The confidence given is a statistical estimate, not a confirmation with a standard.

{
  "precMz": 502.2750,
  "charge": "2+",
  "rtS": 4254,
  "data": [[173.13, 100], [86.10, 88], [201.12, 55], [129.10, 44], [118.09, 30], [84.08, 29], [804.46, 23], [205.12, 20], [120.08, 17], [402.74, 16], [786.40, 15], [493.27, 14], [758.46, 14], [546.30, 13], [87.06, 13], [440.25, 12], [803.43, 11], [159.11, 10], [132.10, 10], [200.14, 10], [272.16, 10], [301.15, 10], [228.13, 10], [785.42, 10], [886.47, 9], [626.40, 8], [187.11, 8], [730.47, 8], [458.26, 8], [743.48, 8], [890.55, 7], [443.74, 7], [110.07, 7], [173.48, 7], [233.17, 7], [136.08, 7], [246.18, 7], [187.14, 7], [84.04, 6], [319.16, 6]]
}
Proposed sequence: SLASVNLNSV
Probability correct: 99%
Mods: none
Chemical formula: C42H74N12O16
Calculated mass: 1002.5346 Da
Intensity explained: 62%
Protein match: Forkhead box protein J3 (FOXJ3, Q9UPW0)
Protein positions: 236-245
Precursor neutral mass: 1002.535 Da
Assigned peaks: 173.13 [a2+]; 86.10 [imm(L/I)]; 201.12 [b2+]; 118.09 [y1+]; 205.12 [y2+]; 786.40 [y8-NH3+]; 493.27 [prec-H2O++]; 87.06 [imm(N)]; 440.25 [b5-H2O+]; 803.43 [y8+]; 200.14 [internal NL-CO]; 272.16 [b3+]; 301.15 [y3-H2O+]; 228.13 [internal NL]; 785.42 [y8-H2O+]; 886.47 [b9+]; 187.11 [y2-H2O+]; 458.26 [b5+]; 319.16 [y3+]

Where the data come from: Biological source: Homo sapiens. Experimental condition: run type: fraction series; strain: SK-N-MC expressing HLA-A*02:01; material: cells; health: Ewing sarcoma; treatment: interferon gamma; dose: 100 IU/mL; time: 24 h; extract: HLA class I peptides (bb7.2 immunoprecipitation); fraction: 9. Was there a digestion step? No, the peptides were measured without protease treatment. Peptides were fragmented with HCD and the spectra were recorded on Orbitrap Fusion.